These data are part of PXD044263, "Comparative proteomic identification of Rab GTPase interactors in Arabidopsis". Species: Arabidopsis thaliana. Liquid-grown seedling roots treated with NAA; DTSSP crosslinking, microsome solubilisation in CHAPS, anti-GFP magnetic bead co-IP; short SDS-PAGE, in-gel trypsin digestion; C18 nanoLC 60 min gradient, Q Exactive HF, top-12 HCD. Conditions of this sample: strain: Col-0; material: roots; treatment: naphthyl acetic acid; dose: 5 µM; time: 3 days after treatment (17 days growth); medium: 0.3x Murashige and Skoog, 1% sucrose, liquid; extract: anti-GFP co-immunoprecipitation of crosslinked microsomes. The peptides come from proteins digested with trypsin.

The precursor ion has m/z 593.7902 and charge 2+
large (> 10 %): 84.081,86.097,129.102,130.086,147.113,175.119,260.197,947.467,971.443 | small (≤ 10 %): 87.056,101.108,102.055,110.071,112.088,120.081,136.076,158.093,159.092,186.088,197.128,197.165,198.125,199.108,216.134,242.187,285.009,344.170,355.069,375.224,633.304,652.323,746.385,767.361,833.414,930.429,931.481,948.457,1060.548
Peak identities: immonium K-NH3 84.081, immonium L/I 86.097, immonium N 87.056, immonium K 101.108, immonium F 120.081, y1-H2O 129.102, y1-NH3 130.086, immonium Y 136.076, y1 147.113, b2-H2O 198.125, b2-NH3 199.108, b2 216.134, y2-H2O 242.187, y2 260.197, y3 375.224, y5 652.323, y6 767.361, y8 971.443
Sequence: SKGFDNYDLK, probability 0.99
Elemental formula: C53H79N13O18
Error: -0.6 ppm
Matched intensity: 76%
Bond coverage: 6 of 9
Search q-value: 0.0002
Observed mass: 1185.566 Da
Stretches of unproven order: S1-K2, G3-F4, N6-Y7